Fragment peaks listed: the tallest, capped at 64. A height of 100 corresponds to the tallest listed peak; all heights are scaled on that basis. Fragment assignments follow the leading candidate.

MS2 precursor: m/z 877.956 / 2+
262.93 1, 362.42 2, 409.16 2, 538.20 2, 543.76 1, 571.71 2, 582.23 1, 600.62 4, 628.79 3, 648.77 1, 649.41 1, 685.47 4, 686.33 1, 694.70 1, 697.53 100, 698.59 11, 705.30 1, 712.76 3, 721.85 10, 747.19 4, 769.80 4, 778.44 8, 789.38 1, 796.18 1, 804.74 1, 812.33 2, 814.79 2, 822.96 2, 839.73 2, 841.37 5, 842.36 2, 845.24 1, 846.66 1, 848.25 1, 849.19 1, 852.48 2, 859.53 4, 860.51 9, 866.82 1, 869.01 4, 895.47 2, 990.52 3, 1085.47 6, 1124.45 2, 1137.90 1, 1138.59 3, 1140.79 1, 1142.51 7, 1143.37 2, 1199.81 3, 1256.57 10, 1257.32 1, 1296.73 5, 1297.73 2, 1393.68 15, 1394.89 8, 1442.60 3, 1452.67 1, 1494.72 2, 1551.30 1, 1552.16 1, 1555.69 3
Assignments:
y8: 860.51
y11 +PLE: 1199.81
y11 2+: 600.62
y12 +P: 1296.73
y13 +P: 1393.68
y13 2+: 697.53
y14 2+ +V: 747.19
b8: 895.47
y10-NH3: 1085.47
b5-H2O: 538.20
parent-H2O 2+: 869.01
y12 isotope: 1297.73
Candidate sequences:
#1 DM(ox)VPPPLEAPIEFVGK 0.99
Modifications: oxidation on M2
Calculated mass: 1753.8961 Da
Cleavages seen: 5 of 15
Residues the ladder does not order: D1-M2, P6-E8, A9-K16

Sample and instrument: The sample originates from Ceratopteris richardii. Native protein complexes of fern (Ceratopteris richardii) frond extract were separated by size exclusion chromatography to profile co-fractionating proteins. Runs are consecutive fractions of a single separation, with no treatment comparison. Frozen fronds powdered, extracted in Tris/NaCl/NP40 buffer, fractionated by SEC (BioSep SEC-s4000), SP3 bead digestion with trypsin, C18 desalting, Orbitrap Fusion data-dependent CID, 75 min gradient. Recorded for this sample: run type: fraction series; material: frond extract; extract: native extract, size exclusion chromatography. Proteins were proteolysed with trypsin. Measurements were performed with Orbitrap Fusion as the instrument. Fragment masses are of low resolution, good to about 0.5 m/z.